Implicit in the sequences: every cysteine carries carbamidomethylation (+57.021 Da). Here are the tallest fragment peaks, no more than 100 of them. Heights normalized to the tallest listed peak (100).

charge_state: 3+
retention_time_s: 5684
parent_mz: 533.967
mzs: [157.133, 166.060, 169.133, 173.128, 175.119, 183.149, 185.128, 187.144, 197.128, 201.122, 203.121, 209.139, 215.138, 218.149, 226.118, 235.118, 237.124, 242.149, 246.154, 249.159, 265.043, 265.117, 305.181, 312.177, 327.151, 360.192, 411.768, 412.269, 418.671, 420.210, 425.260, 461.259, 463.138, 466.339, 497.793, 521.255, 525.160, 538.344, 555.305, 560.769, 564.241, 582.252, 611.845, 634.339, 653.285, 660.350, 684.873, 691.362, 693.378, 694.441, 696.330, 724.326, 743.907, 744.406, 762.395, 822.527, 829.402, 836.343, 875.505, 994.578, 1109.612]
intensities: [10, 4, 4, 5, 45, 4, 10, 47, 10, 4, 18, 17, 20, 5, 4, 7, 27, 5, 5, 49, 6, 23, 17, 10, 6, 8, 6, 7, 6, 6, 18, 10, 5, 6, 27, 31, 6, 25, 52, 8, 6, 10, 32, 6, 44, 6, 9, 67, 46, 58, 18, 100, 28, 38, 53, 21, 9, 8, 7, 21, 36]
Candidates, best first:
1. ITYIDGDKGVLLHR (confidence 0.99)
Mods: none
Explained intensity: 50%
Bond coverage: 11 of 13
Protein match: Citrate synthase (gltA, P14165)
Protein positions: 57-70
Neutral mass: 1598.879 Da
Order not fixed by the main ion series: G6-D7, G9-V10
Peak annotations:
694.441	y6
555.305	y10++
187.144	a2
693.378	y12++
175.119	y1
744.406	y13++ 13C
1109.612	y10
611.845	y11++
743.907	y13++
497.793	y9++
237.124	internal TY-CO
538.344	y4
265.117	internal TY
994.578	y9
822.527	y7
215.138	b2
425.260	y3
197.128	b2-H2O
312.177	y2
360.192	b3-H2O
411.768	y7++
Likely co-fragmented peptide: HVTDEAALAGLTDSAK (3+, m/z 533.61): y2 218.149, y3 305.181, y4 420.210, y5 521.255, b5 582.252, y6 634.339, b6 653.285, y7 691.362, b7 724.326, y8 762.395

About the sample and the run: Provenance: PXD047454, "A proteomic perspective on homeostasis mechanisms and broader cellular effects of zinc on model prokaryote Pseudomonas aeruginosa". Sample source (organism): Pseudomonas aeruginosa PAO1. Proteomic study of how zinc availability affects Pseudomonas aeruginosa, comparing cultures grown in M9 minimal medium with or without 14.2 µM added Zn2+. Strain MPAO1 and a cntM knockout unable to make the zinc-complexing metabolite pseudopaline were used, with biological triplicates analysed by both DDA and DIA. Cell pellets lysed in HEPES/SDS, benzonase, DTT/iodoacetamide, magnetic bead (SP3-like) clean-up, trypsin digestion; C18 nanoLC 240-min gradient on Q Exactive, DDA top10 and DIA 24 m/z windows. Sample conditions: material: cells; medium: M9 minimal medium; time: 16 h (mid-log phase). Proteins were proteolysed with trypsin. The instrument was Q Exactive.